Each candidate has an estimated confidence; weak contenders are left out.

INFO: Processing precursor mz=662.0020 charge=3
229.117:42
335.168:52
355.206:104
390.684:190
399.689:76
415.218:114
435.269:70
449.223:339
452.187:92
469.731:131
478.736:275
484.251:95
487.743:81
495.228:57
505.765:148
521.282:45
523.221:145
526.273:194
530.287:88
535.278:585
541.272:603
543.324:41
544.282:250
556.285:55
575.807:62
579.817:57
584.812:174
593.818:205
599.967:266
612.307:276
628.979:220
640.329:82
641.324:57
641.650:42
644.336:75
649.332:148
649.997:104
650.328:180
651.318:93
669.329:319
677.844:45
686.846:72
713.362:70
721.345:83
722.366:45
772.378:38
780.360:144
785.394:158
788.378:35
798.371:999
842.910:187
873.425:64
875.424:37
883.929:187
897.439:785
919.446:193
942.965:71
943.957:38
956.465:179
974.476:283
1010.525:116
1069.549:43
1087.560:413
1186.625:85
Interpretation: VSIDKDNTTIVEGAGEHAK [99%]
Molecular formula: C83H138N24O32
Error: -3.4 ppm
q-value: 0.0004
Measured neutral mass: 1982.984 Da
Order not fixed by the main ion series: D6-N7
Fragment matches:
- y8, 798.371
- y9, 897.439
- y5, 541.272
- b10-H2O^2, 535.278
- b10, 1087.560
- y9^2, 449.223
- y7, 669.329
- b9, 974.476
- y6, 612.307
- b9-H2O^2, 478.736
- y17^3, 599.967
- b10^2, 544.282
- y18^3, 628.979
- b11^2, 593.818
- b18^2, 919.446
- y8-H2O^2, 390.684
- b17^2, 883.929
- y16^2, 842.910
- b9-H2O, 956.465
- b11-H2O^2, 584.812
- y15^2, 785.394
- y10^2, 505.765
- b12-H2O^2, 649.332
- y8-H2O, 780.360
- y10, 1010.525
- b4, 415.218
- y3, 355.206
- y4, 484.251
- y7-H2O, 651.318
- b11, 1186.625
- y14^2, 721.345
- b6-H2O, 640.329
- b9^2, 487.743
- y8^2, 399.689
- b13^2, 686.846
- y18^2, 942.965
- b14-H2O^2, 713.362
- b8, 873.425
- y11^2, 556.285
- y7^2, 335.168
- b13-H2O^2, 677.844
- b14^2, 722.366
- b10-H2O, 1069.549
- int ID, 229.117
- b7, 772.378

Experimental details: Peptides were produced with trypsin as the protease. Tandem mass spectra were obtained on LTQ Orbitrap Velos by means of CID fragmentation.